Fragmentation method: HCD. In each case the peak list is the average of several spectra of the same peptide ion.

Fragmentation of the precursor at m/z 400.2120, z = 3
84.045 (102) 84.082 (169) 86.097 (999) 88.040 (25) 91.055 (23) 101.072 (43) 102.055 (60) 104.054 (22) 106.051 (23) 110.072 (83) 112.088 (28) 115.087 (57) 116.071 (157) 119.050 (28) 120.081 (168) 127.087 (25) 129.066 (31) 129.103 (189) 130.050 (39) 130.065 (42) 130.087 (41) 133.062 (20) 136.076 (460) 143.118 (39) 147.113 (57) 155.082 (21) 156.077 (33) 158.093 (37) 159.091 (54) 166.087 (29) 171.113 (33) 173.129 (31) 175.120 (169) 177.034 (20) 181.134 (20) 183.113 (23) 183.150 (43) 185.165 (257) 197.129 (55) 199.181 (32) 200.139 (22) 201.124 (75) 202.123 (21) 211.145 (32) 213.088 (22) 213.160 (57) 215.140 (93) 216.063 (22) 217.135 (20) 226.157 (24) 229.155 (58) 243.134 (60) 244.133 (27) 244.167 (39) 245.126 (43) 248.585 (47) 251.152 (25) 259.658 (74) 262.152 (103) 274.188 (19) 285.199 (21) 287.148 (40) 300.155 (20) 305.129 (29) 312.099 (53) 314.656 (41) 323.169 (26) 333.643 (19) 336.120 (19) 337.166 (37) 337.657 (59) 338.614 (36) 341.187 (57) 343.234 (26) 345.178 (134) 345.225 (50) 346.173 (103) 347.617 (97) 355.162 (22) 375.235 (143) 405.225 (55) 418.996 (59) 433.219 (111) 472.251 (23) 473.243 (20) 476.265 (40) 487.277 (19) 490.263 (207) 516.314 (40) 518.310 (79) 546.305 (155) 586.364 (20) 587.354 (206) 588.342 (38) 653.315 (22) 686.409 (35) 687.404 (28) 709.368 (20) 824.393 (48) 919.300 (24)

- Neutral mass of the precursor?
  Subtract 1.00728 from the m/z and multiply the result by 3: 1197.614 Da.

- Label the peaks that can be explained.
  175.120 -> y1 +R, 262.152 -> y2 +S, 375.235 -> y3 +L, 490.263 -> y4 +D, 433.219 -> b3 +FRE, 546.305 -> b4 +L, 709.368 -> b5 +Y, 824.393 -> b6 +D, 158.093 -> y1-NH3, 245.126 -> y2-NH3, 472.251 -> y4-H2O, 287.148 -> b2-NH3, 405.225 -> a3, 518.310 -> a4, 173.129 -> int. LS-CO, 183.113 -> int. LS-H2O, 201.124 -> int. LS, 215.140 -> int. EL-CO, 243.134 -> int. EL, 84.045 -> imm(E-H2O), 86.097 -> imm(L/I), 88.040 -> imm(D), 102.055 -> imm(E), 112.088 -> imm(R-NH3), 120.081 -> imm(F), 136.076 -> imm(Y)

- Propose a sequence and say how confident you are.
  #1 FRELYDLSR (0.99)

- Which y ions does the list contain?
  y1, y2, y3 and y4.

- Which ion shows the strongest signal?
  The ion imm(L/I) accounts for m/z 86.097: the immonium ion of leucine or isoleucine.